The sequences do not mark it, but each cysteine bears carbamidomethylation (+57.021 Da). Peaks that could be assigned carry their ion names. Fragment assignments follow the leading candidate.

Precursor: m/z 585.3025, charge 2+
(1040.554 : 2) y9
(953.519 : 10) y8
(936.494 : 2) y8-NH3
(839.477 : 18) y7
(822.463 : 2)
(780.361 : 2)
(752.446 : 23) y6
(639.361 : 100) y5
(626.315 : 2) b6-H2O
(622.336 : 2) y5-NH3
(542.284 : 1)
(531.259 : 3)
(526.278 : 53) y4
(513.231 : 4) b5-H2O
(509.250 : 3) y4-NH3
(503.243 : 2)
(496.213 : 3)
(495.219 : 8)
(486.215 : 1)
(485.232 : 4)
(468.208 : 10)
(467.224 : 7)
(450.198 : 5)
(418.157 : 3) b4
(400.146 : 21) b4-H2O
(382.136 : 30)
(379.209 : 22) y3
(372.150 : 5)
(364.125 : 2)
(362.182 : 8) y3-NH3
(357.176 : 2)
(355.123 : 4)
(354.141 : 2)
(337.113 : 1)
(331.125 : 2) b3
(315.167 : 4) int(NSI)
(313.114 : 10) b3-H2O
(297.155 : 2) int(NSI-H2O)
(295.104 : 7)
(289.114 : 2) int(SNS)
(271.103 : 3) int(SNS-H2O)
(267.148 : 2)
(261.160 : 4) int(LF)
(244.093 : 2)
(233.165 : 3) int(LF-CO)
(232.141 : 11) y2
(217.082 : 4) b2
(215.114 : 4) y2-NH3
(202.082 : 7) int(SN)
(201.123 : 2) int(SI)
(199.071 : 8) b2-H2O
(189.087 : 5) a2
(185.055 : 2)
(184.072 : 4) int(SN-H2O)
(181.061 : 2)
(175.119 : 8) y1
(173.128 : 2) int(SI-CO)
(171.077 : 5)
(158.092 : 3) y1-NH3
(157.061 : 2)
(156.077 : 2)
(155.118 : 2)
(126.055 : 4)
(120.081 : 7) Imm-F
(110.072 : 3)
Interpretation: ESNSILFFGR
Probability: 0.99
PTMs: none
Formula: C53H80N14O16
Precursor mass error: +2.4 ppm
Share of listed intensity explained: 74%
Species: Homo sapiens
Observed mass: 1168.590 Da

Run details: The analysed material came from Homo sapiens. Fragment ions were generated by HCD.